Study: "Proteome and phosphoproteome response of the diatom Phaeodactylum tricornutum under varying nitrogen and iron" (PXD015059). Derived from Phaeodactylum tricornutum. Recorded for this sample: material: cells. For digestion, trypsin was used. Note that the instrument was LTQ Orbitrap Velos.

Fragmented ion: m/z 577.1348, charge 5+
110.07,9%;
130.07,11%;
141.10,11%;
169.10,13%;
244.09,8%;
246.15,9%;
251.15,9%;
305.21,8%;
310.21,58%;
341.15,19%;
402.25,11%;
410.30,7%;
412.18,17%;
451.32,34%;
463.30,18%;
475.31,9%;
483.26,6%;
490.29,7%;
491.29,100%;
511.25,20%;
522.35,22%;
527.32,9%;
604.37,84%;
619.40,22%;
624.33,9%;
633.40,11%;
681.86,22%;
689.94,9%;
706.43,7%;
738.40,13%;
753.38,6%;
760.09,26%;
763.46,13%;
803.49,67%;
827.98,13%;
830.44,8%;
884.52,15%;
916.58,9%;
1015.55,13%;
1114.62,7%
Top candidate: [iTRAQ8plex]-WLPAGDAVLEM[Oxidation]IVLHLPSPAK[iTRAQ8plex], very high, 99%
Modifications: an iTRAQ 8-plex tag on the N-terminus, oxidation on M11 and an iTRAQ 8-plex tag on K21; Molecular formula: C120[13C]14H217N31[15N]2O34S; Share of listed intensity explained: 85%; Backbone bonds with an ion: 15 of 20; Neutral mass: 2880.638 Da; Order taken from the database: P3-A7, V13-L14
Interpreted peaks: immonium H at 110.07, internal-PA-28 at 141.10, internal-PA at 169.10, internal-AGD at 244.09, internal-LH at 251.15, y(3)^2+ at 310.21, internal-PAGD at 341.15, y(5)^2+ at 402.25, internal-PAGDA at 412.18, y(1) at 451.32, a(1) at 463.30, b(1) at 491.29, internal-PAGDAV at 511.25, y(2) at 522.35, y(7)^2+ at 527.32, b(2) at 604.37, y(3) at 619.40, y(9)^2+ at 633.40, y(10)^2+ at 689.94, y(4) at 706.43, y(19)^3+ at 760.09, y(11)^2+ at 763.46, y(5) at 803.49, y(12)^2+ at 827.98, y(13)^2+ at 884.52, y(6) at 916.58, b(7) at 1015.55, b(8) at 1114.62